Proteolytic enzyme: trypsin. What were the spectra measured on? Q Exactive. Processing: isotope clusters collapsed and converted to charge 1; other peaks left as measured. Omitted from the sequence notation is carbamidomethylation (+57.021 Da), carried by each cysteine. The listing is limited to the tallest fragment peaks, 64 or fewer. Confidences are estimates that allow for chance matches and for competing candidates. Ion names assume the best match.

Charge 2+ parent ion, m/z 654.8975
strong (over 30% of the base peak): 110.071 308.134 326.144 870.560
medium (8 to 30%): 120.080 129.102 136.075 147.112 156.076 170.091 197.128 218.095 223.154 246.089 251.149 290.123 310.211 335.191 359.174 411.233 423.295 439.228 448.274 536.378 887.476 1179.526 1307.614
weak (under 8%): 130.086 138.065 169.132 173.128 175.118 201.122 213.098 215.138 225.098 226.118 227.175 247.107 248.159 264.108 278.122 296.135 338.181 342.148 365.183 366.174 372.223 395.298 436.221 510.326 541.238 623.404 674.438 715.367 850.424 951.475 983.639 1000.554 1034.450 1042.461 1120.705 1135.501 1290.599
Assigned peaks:
- y1, 147.112
- y2, 248.159
- y3, 335.191
- y4, 448.274
- y6, 674.438
- y8, 870.560
- y9, 983.639
- y10, 1120.705
- b3, 326.144
- b4, 439.228
- y1-H2O, 129.102
- y1-NH3, 130.086
- b3-H2O, 308.134
- a4, 411.233
- PV-CO internal, 169.132
- IS-CO internal, 173.128
- PV internal, 197.128
- IS internal, 201.122
- HI-CO internal, 223.154
- SH internal, 225.098
- II internal, 227.175
- HI internal, 251.149
- IPV internal, 310.211
- SHI internal, 338.181
- IPVI internal, 423.295
- PVIII internal, 536.378
- immonium H, 110.071
Matches:
1. TSHIPVIIISTK	very high
Modified residues: none
Elemental formula: C60H105N15O17
Monoisotopic mass: 1307.7813 Da
Precursor error: -0.6 ppm
Share of listed intensity explained: 67%
Backbone bonds with an ion: 8 of 11
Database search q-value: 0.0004
Precursor neutral mass: 1307.780 Da
Residues the ladder does not order: T1-S2, P5-V6